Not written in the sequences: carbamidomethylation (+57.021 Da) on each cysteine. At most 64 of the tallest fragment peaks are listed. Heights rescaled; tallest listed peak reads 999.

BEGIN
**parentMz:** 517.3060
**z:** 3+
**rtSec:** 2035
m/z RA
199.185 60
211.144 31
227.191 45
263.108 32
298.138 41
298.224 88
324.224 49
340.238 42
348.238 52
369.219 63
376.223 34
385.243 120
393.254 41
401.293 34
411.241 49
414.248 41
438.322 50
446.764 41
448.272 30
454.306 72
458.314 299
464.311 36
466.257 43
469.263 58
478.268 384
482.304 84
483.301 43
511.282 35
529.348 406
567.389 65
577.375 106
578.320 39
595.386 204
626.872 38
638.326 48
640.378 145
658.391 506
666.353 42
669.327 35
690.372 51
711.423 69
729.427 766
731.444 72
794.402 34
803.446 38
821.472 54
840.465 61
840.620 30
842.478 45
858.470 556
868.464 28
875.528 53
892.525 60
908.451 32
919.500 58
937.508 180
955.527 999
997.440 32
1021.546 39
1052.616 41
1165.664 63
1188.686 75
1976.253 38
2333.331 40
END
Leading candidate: LLASPLPEAEAGILR (confident)
PTMs: none
Bonds covered: 9 of 14
Stretches of unproven order: L1-S4, I13-R15
Assigned peaks: a2 at 199.185 | internal-PL at 211.144 | b4 at 385.243 | y3 at 401.293 | a5 at 454.306 | y4 at 458.314 | y9-H2O++ at 469.263 | y9++ at 478.268 | b5 at 482.304 | y5 at 529.348 | a6 at 567.389 | b6-H2O at 577.375 | b6 at 595.386 | y6-H2O at 640.378 | y6 at 658.391 | y7-H2O at 711.423 | y7 at 729.427 | b8 at 821.472 | y8-H2O at 840.465 | y8 at 858.470 | b9 at 892.525 | y9-H2O at 937.508 | y9 at 955.527 | b10 at 1021.546 | y11 at 1165.664

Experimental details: The analysed material came from Phytophthora nicotianae. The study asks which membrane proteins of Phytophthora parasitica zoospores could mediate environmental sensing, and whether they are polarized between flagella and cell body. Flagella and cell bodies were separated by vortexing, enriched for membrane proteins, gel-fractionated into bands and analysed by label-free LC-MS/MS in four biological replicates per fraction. The sample: material: zoospore flagella membrane fraction; time: zoospore stage; medium: V8 liquid medium, then 2% water agar for 7 days, zoospores released in water; extract: membrane-enriched (Mem-PER), SDS-PAGE gel band in-gel tryptic digest. Protease used: trypsin. The instrument in this experiment was timsTOF Pro.